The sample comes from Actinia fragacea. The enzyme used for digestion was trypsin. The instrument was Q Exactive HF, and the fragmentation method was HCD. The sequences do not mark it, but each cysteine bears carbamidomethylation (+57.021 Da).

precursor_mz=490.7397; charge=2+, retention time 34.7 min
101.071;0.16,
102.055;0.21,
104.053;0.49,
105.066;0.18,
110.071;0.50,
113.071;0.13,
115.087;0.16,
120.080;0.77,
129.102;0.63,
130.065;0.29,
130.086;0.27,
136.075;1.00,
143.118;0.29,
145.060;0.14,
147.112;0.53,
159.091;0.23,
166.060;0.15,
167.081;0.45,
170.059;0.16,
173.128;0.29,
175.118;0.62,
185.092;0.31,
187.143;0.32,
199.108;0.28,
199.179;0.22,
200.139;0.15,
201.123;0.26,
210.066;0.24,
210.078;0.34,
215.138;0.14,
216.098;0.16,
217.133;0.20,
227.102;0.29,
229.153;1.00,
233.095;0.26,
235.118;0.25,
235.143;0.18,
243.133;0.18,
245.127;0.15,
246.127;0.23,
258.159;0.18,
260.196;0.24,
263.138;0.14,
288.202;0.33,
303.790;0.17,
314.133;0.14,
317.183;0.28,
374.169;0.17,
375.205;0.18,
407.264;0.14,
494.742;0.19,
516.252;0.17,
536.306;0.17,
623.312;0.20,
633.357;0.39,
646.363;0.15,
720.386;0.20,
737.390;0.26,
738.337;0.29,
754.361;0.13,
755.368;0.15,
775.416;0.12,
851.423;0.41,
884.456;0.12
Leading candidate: EMSPEFIK (confidence 99%)
Share of listed intensity explained: 30%; Protein match: NAD(P) transhydrogenase, mitochondrial (LOC116305171, A0A6P8IV90); Measured neutral mass: 979.465 Da
Marked peaks: a1 102.055, imm M 104.053, imm F 120.080, y1-18 129.102, y1-17 130.086, y1 147.112, a2 233.095, y2 260.196, int. SPE 314.133, y5^2 317.183, int. PEF 374.169, y3 407.264, y4 536.306, y5 633.357, y6 720.386, y7 851.423